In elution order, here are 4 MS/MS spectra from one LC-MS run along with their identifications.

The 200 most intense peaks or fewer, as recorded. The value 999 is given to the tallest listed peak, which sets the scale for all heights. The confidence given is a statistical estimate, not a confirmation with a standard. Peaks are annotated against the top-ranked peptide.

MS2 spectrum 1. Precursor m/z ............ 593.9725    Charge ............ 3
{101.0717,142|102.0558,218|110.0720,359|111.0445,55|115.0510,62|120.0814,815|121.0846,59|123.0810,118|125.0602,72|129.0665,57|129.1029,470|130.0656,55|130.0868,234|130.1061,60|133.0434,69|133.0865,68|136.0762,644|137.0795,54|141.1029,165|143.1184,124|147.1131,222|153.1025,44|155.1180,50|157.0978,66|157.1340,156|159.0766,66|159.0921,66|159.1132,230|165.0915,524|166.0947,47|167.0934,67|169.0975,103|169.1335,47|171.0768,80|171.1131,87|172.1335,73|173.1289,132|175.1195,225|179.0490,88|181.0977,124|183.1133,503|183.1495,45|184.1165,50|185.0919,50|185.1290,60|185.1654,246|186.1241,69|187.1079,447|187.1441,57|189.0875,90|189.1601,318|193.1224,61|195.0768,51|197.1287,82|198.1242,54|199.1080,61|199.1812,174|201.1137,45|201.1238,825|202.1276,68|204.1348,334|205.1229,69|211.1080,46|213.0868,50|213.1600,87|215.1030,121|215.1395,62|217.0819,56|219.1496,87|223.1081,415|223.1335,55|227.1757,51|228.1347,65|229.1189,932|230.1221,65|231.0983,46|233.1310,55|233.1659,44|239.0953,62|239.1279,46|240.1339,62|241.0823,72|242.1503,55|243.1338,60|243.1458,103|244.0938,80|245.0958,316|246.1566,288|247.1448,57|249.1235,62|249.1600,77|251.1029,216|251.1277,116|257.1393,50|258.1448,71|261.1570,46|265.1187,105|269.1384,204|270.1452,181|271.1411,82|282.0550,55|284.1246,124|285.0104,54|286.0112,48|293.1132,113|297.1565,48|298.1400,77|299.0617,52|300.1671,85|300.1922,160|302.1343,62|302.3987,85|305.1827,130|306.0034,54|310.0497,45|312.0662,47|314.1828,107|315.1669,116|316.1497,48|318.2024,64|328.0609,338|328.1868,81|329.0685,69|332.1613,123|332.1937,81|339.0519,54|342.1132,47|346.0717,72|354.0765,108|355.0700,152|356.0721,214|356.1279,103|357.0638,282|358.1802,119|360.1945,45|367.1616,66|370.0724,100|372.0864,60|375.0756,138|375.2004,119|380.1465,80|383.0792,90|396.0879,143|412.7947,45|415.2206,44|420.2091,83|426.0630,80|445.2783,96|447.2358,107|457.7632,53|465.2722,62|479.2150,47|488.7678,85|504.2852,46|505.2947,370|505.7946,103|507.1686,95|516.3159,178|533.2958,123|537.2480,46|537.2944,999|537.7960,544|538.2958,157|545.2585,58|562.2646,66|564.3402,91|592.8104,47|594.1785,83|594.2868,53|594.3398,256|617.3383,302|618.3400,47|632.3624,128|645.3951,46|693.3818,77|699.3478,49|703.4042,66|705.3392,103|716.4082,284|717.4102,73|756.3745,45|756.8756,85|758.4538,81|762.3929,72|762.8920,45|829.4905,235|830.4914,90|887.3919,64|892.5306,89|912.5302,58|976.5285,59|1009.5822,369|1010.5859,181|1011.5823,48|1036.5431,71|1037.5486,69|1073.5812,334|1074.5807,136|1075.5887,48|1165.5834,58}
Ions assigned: 102.0558: imm. E, 136.0762: imm. Y, 137.0795: imm. Y 13C, 175.1195: y(1), 201.1238: a(2), 202.1276: a(2) 13C, 211.1080: b(2)-H2O, 229.1189: b(2), 230.1221: b(2) 13C, 246.1566: y(2), 284.1246: internal DVS-H2O, 300.1671: y(4)-H2O^2, 300.1922: a(3), 302.1343: internal DVS, 328.1868: b(3), 358.1802: internal PM(+15.99)I, 360.1945: internal M(+15.99)IV, 375.2004: y(3), 380.1465: internal SYE, 415.2206: b(4), 479.2150: internal VSYE, 488.7678: y(7)^2, 505.2947: y(8)-CH4SO^2, 505.7946: y(8)-CH4SO^2 13C, 537.2944: y(8)^2, 537.7960: y(8)^2 13C, 538.2958: y(8)^2 13C2, 617.3383: y(4), 618.3400: y(4) 13C, 716.4082: y(5), 717.4102: y(5) 13C, 829.4905: y(6), 830.4914: y(6) 13C, 912.5302: y(7)-CH4SO, 976.5285: y(7), 1009.5822: y(8)-CH4SO, 1010.5859: y(8)-CH4SO 13C, 1011.5823: y(8)-CH4SO 13C2, 1073.5812: y(8), 1074.5807: y(8) 13C, 1075.5887: y(8) 13C2
Best candidate: LDVSYEPM(+15.99)IVK(+114.04)EAR (near certain)
Cleavages seen: 11 of 13

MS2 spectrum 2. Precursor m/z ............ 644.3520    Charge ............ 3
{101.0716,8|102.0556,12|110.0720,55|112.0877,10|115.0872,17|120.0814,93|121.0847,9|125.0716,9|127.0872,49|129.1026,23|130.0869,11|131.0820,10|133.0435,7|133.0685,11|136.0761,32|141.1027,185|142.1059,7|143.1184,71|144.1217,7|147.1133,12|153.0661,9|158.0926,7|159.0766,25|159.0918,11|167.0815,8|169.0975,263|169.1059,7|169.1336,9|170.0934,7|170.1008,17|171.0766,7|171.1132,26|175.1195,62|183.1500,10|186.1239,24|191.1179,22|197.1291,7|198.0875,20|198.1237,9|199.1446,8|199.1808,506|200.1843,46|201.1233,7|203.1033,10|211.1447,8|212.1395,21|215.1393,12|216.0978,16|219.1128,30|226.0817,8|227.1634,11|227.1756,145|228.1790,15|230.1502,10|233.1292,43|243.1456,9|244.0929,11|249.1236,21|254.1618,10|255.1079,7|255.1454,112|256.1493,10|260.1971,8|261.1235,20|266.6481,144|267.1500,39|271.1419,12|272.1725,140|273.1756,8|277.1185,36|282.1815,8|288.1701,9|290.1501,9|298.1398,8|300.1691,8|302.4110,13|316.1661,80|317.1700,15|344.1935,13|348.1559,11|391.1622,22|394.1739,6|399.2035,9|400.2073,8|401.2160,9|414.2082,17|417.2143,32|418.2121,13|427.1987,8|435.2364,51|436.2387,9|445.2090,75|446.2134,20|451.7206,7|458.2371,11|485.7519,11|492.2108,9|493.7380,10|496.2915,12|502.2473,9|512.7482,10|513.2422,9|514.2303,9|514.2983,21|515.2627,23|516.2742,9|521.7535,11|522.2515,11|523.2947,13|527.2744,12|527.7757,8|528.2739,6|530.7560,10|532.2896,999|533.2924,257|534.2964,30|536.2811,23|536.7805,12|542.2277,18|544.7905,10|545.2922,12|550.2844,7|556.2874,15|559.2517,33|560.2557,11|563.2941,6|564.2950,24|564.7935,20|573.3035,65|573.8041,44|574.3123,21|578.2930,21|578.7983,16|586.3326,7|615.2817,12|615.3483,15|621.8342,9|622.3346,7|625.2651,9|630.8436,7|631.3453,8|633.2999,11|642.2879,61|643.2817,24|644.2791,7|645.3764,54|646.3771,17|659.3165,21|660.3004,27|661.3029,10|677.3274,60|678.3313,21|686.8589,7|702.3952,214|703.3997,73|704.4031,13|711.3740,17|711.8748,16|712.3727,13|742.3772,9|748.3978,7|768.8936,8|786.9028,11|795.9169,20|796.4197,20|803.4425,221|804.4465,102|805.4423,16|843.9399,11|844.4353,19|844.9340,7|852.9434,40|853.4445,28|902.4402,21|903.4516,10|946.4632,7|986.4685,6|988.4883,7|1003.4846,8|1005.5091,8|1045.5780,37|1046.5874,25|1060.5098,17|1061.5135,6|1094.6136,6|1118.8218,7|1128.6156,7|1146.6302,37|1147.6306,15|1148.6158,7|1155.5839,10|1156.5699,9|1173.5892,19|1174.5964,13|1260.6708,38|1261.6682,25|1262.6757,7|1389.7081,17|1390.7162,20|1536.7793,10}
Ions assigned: 102.0556: imm. E, 112.0877: imm. R-NH3, 120.0814: imm. F, 121.0847: imm. F 13C, 131.0820: internal TG-CO, 136.0761: imm. Y, 141.1027: internal PA-CO, 142.1059: internal PA-CO 13C, 143.1184: internal GI-CO, 144.1217: internal GI-CO 13C, 158.0926: y(1)-NH3, 159.0766: internal TG, 169.0975: internal PA, 171.1132: internal GI, 175.1195: y(1), 183.1500: internal LP-CO, 191.1179: internal AF-CO, 198.0875: internal NT-H2O, 199.1808: a(2), 200.1843: a(2) 13C, 211.1447: internal LP, 216.0978: internal NT, 219.1128: internal AF, 226.0817: internal EN-H2O, 227.1756: b(2), 228.1790: b(2) 13C, 233.1292: internal PY-CO, 244.0929: internal EN, 249.1236: internal FE-CO, 254.1618: y(2)-H2O, 255.1454: y(2)-NH3, 256.1493: y(2)-NH3 13C, 261.1235: internal PY, 266.6481: y(4)^2, 267.1500: y(4)^2 13C, 272.1725: y(2), 273.1756: y(2) 13C, 277.1185: internal FE, 282.1815: internal LPA, 316.1661: internal PAF, 317.1700: internal PAF 13C, 344.1935: internal TK(+114.04), 348.1559: internal AFE, 391.1622: internal FEN, 401.2160: internal K(+114.04)TG, 418.2121: y(3)-NH3, 435.2364: y(3), 436.2387: y(3) 13C, 445.2090: internal PAFE, 446.2134: internal PAFE 13C, 458.2371: internal NTK(+114.04), 492.2108: internal FENT, 514.2983: internal K(+114.04)TGI, 515.2627: y(4)-NH3, 523.2947: y(8)^2, 532.2896: y(4), 533.2924: y(4) 13C, 534.2964: y(4) 13C2, 559.2517: internal PAFEN, 560.2557: internal PAFEN 13C, 621.8342: y(10)-H2O^2, 622.3346: y(10)-H2O^2 13C, 630.8436: y(10)^2, 631.3453: y(10)^2 13C, 660.3004: internal PAFENT, 661.3029: internal PAFENT 13C, 702.3952: y(6), 703.3997: y(6) 13C, 704.4031: y(6) 13C2, 768.8936: y(12)^2, 803.4425: y(7), 804.4465: y(7) 13C, 843.9399: y(14)-H2O^2, 844.4353: y(14)-NH3^2, 844.9340: y(14)-NH3^2 13C, 852.9434: y(14)^2, 853.4445: y(14)^2 13C, 1045.5780: y(8), 1046.5874: y(8) 13C, 1128.6156: b(9), 1146.6302: y(9), 1147.6306: y(9) 13C, 1260.6708: y(10), 1261.6682: y(10) 13C, 1262.6757: y(10) 13C2, 1389.7081: y(11), 1390.7162: y(11) 13C, 1536.7793: y(12)
Best candidate: LLPAFENTK(+114.04)TGIPYPR (near certain)
Cleavages seen: 12 of 15

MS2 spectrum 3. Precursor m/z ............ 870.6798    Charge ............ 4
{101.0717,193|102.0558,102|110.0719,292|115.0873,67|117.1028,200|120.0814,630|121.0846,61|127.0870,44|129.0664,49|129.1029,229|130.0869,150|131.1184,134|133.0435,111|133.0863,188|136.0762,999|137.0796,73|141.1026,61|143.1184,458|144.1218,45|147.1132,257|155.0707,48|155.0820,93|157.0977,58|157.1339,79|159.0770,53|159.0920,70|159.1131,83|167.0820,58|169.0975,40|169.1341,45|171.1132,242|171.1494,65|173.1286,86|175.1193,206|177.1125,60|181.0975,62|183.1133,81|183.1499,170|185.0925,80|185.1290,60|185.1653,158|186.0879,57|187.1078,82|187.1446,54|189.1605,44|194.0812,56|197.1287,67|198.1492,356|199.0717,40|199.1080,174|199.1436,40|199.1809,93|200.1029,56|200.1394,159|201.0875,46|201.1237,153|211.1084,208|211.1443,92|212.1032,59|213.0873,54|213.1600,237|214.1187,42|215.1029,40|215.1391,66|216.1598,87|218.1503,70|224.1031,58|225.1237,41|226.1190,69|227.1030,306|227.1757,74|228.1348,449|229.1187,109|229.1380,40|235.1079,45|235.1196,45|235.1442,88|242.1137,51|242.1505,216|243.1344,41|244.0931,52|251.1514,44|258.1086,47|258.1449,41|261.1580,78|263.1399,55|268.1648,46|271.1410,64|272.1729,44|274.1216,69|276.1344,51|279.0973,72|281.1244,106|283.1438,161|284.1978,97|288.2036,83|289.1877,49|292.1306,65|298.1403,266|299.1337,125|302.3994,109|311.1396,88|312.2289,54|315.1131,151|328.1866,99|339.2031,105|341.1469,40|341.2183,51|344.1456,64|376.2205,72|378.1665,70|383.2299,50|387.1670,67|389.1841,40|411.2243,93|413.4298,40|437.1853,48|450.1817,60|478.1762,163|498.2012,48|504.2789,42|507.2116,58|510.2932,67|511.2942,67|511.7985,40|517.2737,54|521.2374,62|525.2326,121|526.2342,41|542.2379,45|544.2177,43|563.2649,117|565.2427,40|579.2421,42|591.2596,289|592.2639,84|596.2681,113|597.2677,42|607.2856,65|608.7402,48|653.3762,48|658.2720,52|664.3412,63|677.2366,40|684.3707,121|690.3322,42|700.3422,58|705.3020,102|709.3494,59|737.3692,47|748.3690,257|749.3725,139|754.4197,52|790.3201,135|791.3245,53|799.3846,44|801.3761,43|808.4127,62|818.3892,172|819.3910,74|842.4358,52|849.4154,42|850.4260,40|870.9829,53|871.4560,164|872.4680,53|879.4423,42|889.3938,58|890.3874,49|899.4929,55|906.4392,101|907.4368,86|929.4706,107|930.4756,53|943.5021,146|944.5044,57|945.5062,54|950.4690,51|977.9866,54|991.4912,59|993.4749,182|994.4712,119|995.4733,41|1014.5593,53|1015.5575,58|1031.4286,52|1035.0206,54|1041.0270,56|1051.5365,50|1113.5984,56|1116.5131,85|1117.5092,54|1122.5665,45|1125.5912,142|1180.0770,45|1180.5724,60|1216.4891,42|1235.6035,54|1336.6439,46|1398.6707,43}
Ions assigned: 101.0717: imm. Q, 102.0558: imm. E, 129.1029: y(1)-H2O, 130.0869: y(1)-NH3, 133.0435: imm. C(cam), 136.0762: imm. Y, 137.0796: imm. Y 13C, 147.1132: y(1), 200.1394: a(2), 201.1237: y(2)-NH3, 211.1084: b(2)-NH3, 218.1503: y(2), 228.1348: b(2), 229.1380: b(2) 13C, 281.1244: internal PSN-H2O, 284.1978: internal AIV, 289.1877: y(3), 298.1403: internal PEA, 299.1337: internal PSN, 315.1131: internal PGC(+57.02), 328.1866: internal VLD, 341.1469: internal NPE, 344.1456: internal DID, 376.2205: y(4), 411.2243: internal PEAI, 437.1853: internal C(+57.02)YL, 478.1762: internal PGC(+57.02)Y, 504.2789: y(5), 507.2116: internal DIDY, 510.2932: internal PEAIV, 521.2374: internal DYK(+114.04), 525.2326: internal PSNPE, 526.2342: internal PSNPE 13C, 542.2379: b(5), 591.2596: internal PGC(+57.02)YL, 592.2639: internal PGC(+57.02)YL 13C, 596.2681: internal PSNPEA, 597.2677: internal PSNPEA 13C, 684.3707: y(7)-CH4SO, 705.3020: b(6), 748.3690: y(7), 749.3725: y(7) 13C, 818.3892: b(7), 819.3910: b(7) 13C, 842.4358: y(9)-CH4SO, 849.4154: y(8), 850.4260: y(8) 13C, 906.4392: y(9), 907.4368: y(9) 13C, 929.4706: y(10)-CH4SO, 930.4756: y(10)-CH4SO 13C, 993.4749: y(10), 994.4712: y(10) 13C, 995.4733: y(10) 13C2, 1116.5131: b(10), 1117.5092: b(10) 13C, 1235.6035: y(11), 1398.6707: y(12)
Best candidate: VQPGC(+57.02)YLPSNPEAIVLDIDYK(+114.04)SGTPM(+15.99)QSAAK (very likely)
Cleavages seen: 16 of 30

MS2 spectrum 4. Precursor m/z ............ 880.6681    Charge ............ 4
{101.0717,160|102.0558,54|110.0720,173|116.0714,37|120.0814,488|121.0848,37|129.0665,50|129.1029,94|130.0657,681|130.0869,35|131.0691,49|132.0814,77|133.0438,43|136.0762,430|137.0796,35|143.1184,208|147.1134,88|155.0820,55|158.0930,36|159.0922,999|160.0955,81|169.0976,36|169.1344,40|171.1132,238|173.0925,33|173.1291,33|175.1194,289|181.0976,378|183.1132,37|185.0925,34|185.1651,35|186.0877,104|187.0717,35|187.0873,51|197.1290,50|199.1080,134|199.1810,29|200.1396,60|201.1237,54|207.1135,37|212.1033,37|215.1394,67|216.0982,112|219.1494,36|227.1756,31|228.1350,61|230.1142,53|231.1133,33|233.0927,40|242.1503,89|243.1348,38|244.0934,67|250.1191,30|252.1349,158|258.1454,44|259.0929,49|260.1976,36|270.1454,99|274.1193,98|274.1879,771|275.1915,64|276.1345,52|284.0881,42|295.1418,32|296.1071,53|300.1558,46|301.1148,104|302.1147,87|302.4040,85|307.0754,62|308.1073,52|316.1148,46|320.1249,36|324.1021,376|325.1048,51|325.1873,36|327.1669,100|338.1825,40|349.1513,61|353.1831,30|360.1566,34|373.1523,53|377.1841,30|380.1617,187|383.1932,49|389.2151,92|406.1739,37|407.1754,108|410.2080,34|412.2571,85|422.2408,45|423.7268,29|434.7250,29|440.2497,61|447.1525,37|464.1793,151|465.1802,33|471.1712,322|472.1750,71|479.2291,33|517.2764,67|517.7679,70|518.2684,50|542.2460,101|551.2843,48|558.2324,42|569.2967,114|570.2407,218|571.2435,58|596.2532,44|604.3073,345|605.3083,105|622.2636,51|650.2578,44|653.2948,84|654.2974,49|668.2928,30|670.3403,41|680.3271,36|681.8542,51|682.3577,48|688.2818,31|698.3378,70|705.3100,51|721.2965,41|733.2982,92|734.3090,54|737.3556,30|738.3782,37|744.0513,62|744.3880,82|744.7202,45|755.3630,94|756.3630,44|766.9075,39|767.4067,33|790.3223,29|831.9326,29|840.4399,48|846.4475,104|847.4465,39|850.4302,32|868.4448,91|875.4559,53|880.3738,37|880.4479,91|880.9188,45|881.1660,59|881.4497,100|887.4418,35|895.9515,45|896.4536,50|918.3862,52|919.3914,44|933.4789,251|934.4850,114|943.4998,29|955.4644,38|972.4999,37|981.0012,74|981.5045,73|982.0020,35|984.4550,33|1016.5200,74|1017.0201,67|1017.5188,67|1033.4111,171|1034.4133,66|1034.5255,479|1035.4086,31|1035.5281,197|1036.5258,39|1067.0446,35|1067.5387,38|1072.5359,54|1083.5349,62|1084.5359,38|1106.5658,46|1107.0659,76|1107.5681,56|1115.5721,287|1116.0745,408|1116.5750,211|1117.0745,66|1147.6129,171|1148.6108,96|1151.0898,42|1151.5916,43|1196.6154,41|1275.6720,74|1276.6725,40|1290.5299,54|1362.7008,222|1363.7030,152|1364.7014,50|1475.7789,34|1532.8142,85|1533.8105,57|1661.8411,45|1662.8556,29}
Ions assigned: 101.0717: imm. Q, 102.0558: imm. E, 120.0814: imm. F, 121.0848: imm. F 13C, 129.0665: internal AG, 133.0438: imm. C(cam), 136.0762: imm. Y, 137.0796: imm. Y 13C, 143.1184: internal GL-CO, 155.0820: internal TA-H2O, 158.0930: y(1)-NH3, 159.0922: imm. W, 160.0955: imm. W 13C, 169.0976: internal AP, 171.1132: internal GL, 173.0925: internal TA, 173.1291: internal IS-CO, 175.1194: y(1), 181.0976: internal PT-H2O, 183.1132: internal IS-H2O, 186.0877: internal GQ, 187.0717: internal EG, 197.1290: internal IT-H2O, 199.1080: internal PT, 201.1237: internal IS, 212.1033: internal TAG-H2O, 215.1394: internal IT, 216.0982: internal SQ, 230.1142: internal TAG, 242.1503: internal QI, 243.1348: internal LE, 244.0934: internal QD, 252.1349: internal APT-H2O, 258.1454: internal GIS, 259.0929: internal EE, 270.1454: internal APT, 274.1193: internal DW-CO, 274.1879: y(2), 275.1915: y(2) 13C, 296.1071: a(2), 300.1558: internal GLE, 301.1148: internal GQD, 302.1147: internal DW, 308.1073: internal C(+57.02)F, 316.1148: internal EEG, 324.1021: b(2), 325.1048: b(2) 13C, 327.1669: internal PTAG, 349.1513: internal YGQ, 373.1523: internal DWA, 389.2151: y(3), 407.1754: internal C(+57.02)FV, 410.2080: internal FVY, 423.7268: y(6)^2, 440.2497: internal PTAGL, 464.1793: internal YGQD, 465.1802: internal YGQD 13C, 471.1712: b(3), 472.1750: b(3) 13C, 517.2764: y(4), 517.7679: y(8)^2, 518.2684: y(8)^2 13C, 542.2460: a(4), 569.2967: internal PTAGLE, 570.2407: b(4), 571.2435: b(4) 13C, 604.3073: y(5), 605.3083: y(5) 13C, 681.8542: y(11)^2, 682.3577: y(11)^2 13C, 705.3100: a(5), 733.2982: b(5), 744.0513: y(20)^3, 744.3880: y(20)^3 13C, 744.7202: y(20)^3 13C2, 766.9075: y(13)^2, 767.4067: y(13)^2 13C, 790.3223: b(6), 846.4475: y(6), 847.4465: y(6) 13C, 887.4418: y(15)-NH3^2, 895.9515: y(15)^2, 896.4536: y(15)^2 13C, 918.3862: b(7), 919.3914: b(7) 13C, 933.4789: y(7), 934.4850: y(7) 13C, 981.0012: y(17)^2, 981.5045: y(17)^2 13C, 982.0020: y(17)^2 13C2, 1016.5200: y(18)^2, 1017.0201: y(18)^2 13C, 1017.5188: y(18)^2 13C2, 1033.4111: b(8), 1034.4133: b(8) 13C, 1034.5255: y(8), 1035.4086: b(8) 13C2, 1035.5281: y(8) 13C, 1036.5258: y(8) 13C2, 1067.0446: y(19)^2, 1067.5387: y(19)^2 13C, 1106.5658: y(20)-H2O^2, 1107.0659: y(20)-NH3^2, 1107.5681: y(20)-NH3^2 13C, 1115.5721: y(20)^2, 1116.0745: y(20)^2 13C, 1116.5750: y(20)^2 13C2, 1117.0745: y(20)^2 13C3, 1147.6129: y(9), 1148.6108: y(9) 13C, 1151.0898: y(21)^2, 1151.5916: y(21)^2 13C, 1275.6720: y(10), 1276.6725: y(10) 13C, 1290.5299: b(10), 1362.7008: y(11), 1363.7030: y(11) 13C, 1364.7014: y(11) 13C2, 1475.7789: y(12), 1532.8142: y(13), 1533.8105: y(13) 13C, 1661.8411: y(14), 1662.8556: y(14) 13C
Best candidate: YC(+57.02)FVYGQDWAPTAGLEEGISQITSK(+114.04)SQDVR (near certain)
Cleavages seen: 27 of 29

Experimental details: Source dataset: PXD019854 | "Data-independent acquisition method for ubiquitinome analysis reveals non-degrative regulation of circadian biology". The specimen is from Homo sapiens. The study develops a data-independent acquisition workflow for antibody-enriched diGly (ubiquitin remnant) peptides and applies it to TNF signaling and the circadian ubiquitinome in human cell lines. Experimental condition: strain: U2OS; material: cells; treatment: MG132 (proteasome inhibitor); dose: 10 µM; time: 4 h; medium: DMEM with 10% fetal bovine serum; extract: diGly (K-ε-GG) antibody enrichment; fraction: pool P1. Peptides were produced with trypsin as the protease. Recorded with HCD fragmentation (instrument: Q Exactive).